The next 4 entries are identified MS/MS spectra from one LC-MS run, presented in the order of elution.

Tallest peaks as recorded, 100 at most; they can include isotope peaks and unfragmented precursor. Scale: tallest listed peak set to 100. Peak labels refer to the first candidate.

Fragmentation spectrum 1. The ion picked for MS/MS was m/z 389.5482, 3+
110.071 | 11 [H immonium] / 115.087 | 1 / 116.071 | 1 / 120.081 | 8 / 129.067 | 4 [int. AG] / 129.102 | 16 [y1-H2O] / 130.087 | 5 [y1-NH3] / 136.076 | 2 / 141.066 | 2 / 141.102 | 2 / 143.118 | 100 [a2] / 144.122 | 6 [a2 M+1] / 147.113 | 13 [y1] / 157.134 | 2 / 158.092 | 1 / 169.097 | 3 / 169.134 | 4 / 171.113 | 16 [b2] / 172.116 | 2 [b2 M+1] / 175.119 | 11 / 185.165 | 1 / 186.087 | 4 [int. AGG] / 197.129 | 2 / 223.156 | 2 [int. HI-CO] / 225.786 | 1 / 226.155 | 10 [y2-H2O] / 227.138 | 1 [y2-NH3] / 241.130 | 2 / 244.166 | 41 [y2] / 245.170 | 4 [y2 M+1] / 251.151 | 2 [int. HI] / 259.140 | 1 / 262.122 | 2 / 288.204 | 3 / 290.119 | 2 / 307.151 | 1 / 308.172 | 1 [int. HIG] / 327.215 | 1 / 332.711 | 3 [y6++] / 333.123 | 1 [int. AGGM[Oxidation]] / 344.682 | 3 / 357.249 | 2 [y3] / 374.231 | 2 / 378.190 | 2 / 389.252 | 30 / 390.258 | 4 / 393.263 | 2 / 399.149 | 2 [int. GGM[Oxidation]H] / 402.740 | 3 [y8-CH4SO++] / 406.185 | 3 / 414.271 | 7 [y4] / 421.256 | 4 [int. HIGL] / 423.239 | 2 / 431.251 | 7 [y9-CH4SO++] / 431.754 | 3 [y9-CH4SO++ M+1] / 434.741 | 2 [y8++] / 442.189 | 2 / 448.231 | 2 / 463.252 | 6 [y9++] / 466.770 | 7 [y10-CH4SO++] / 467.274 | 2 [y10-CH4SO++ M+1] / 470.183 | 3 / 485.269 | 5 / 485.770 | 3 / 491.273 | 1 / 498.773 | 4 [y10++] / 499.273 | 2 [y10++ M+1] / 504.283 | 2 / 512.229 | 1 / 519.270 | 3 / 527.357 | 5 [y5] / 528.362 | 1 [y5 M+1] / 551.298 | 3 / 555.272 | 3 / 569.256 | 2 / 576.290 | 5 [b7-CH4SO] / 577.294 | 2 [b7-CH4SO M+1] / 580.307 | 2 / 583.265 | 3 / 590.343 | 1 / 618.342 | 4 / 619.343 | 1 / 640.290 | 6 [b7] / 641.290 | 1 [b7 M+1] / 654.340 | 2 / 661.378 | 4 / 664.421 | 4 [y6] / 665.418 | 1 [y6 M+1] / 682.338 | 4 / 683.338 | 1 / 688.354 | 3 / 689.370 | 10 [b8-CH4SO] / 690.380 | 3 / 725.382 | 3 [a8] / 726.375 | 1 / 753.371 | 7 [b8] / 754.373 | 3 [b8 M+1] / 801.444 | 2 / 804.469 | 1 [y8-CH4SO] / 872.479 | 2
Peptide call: GIAGGM[Oxidation]HIGLPK
Certainty: almost certain, 99%
Calculated monoisotopic mass: 1165.6278 Da

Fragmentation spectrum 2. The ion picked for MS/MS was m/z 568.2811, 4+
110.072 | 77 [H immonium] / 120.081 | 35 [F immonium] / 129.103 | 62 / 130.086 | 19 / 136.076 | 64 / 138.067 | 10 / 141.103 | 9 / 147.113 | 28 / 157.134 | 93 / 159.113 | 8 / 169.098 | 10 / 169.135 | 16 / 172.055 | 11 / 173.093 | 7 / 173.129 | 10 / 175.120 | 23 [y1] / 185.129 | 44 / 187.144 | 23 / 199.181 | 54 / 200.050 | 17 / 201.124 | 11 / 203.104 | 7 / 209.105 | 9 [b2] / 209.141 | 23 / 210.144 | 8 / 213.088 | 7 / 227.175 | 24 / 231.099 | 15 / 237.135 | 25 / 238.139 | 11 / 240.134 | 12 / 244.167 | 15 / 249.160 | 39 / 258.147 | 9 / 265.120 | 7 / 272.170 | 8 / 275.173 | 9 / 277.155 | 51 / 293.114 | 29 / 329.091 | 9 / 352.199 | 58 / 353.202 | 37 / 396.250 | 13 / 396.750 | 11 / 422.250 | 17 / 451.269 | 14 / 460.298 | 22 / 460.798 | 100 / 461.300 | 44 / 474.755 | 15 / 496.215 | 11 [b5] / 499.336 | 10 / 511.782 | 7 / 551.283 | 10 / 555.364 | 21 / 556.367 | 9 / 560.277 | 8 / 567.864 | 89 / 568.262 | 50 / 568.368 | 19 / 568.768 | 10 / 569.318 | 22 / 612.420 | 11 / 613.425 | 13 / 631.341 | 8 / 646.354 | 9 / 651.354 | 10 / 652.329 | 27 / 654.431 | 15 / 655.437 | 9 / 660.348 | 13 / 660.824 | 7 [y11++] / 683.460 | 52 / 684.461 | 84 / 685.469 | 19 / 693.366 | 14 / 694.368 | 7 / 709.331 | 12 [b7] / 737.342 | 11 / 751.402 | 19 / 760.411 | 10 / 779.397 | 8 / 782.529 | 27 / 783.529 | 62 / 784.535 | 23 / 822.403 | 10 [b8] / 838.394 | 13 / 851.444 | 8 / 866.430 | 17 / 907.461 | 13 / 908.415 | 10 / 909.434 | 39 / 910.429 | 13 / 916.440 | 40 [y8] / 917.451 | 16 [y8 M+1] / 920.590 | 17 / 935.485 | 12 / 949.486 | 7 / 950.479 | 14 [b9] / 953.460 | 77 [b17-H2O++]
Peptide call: AHAESVNLQFEKPLDEDTAR
Certainty: almost certain, 99%
Calculated monoisotopic mass: 2269.0975 Da

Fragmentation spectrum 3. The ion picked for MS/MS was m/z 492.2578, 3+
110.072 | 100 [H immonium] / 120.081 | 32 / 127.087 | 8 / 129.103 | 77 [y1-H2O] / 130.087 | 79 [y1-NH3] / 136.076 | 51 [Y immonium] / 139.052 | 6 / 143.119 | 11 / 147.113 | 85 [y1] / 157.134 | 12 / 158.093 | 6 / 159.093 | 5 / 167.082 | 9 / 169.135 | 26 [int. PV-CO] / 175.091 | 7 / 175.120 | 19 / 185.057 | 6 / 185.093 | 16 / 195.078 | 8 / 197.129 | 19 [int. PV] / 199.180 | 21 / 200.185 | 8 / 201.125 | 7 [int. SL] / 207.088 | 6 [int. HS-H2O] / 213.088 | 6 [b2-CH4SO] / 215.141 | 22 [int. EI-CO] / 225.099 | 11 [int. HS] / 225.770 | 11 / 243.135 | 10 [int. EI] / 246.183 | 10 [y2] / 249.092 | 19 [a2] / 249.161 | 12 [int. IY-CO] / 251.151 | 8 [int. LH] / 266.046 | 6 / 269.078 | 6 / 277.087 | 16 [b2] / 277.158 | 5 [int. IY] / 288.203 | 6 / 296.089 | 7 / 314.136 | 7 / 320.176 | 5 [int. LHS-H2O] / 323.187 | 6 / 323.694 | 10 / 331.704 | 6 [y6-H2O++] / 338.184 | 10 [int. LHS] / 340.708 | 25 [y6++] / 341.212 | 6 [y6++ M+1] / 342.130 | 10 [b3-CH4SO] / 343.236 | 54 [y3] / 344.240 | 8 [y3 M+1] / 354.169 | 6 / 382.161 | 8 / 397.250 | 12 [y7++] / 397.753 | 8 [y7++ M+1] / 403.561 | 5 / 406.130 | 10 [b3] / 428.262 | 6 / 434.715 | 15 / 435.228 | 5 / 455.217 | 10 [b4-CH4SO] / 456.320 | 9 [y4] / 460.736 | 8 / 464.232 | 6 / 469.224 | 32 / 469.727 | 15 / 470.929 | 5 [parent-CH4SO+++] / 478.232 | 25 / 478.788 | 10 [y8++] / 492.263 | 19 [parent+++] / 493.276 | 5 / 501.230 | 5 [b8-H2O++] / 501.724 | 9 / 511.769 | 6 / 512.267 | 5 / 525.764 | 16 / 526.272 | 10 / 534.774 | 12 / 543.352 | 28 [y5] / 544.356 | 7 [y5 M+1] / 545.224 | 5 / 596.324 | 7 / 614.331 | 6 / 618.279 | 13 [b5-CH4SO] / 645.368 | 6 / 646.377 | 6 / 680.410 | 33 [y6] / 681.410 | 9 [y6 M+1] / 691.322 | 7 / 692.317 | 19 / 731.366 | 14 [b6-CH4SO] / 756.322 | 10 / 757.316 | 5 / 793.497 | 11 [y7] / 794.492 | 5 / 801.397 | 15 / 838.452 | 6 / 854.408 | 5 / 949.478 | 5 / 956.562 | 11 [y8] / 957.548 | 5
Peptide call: M[Oxidation]EEIYLHSLPVK
Certainty: almost certain, 99%
Calculated monoisotopic mass: 1473.7538 Da

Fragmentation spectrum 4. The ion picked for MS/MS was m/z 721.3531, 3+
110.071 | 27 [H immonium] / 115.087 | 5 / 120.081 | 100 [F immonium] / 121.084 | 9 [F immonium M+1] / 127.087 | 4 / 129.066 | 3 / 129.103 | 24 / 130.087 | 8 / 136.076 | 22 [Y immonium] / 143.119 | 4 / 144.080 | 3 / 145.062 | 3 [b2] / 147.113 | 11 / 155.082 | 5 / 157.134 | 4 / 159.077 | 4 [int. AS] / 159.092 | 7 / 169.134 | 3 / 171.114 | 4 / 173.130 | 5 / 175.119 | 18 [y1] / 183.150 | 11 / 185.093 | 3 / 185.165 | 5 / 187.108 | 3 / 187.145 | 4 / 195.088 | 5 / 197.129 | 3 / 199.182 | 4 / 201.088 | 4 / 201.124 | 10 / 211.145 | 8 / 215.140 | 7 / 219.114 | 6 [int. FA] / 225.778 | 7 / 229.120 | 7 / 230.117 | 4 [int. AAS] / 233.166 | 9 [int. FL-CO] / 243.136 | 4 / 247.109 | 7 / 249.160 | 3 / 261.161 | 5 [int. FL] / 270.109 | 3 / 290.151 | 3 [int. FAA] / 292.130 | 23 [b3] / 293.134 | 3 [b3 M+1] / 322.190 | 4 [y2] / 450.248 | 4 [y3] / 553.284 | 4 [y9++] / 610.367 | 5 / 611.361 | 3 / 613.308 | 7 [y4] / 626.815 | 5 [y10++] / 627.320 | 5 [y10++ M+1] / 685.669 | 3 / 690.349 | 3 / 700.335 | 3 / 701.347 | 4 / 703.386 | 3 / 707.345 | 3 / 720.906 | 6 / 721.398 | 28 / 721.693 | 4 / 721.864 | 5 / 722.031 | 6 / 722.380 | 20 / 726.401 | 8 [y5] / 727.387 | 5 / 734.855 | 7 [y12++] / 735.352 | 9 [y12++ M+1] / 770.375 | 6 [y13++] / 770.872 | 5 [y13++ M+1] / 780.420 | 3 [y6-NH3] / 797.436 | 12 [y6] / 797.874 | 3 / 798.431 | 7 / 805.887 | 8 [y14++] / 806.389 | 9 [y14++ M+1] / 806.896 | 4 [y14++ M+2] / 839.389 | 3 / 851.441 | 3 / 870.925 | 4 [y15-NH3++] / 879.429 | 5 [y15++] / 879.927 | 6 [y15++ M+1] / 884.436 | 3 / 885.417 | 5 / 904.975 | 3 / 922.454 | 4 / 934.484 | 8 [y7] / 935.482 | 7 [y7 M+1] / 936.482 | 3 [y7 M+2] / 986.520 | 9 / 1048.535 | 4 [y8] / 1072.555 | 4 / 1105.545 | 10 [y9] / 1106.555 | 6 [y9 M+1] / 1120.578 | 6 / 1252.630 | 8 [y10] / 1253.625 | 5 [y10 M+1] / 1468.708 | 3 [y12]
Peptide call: SGFLFAASEFGNHALYQFR
Certainty: almost certain, 99%
Calculated monoisotopic mass: 2161.0381 Da

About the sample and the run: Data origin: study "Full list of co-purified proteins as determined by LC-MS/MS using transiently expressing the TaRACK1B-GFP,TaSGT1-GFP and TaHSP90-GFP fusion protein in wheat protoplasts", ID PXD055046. Sample source (organism): Triticum aestivum. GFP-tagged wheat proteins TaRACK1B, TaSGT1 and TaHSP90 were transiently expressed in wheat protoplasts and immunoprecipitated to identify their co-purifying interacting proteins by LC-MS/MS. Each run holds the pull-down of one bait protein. Protoplasts harvested 16 h after transfection, lysed, immunoprecipitated on beads, glycine elution; SDS lysis, overnight trypsin digestion, C18 desalting; nanoLC (Easy nLC) Q Exactive LC-MS/MS, data-dependent acquisition. Protease: trypsin. The fragments were produced by HCD.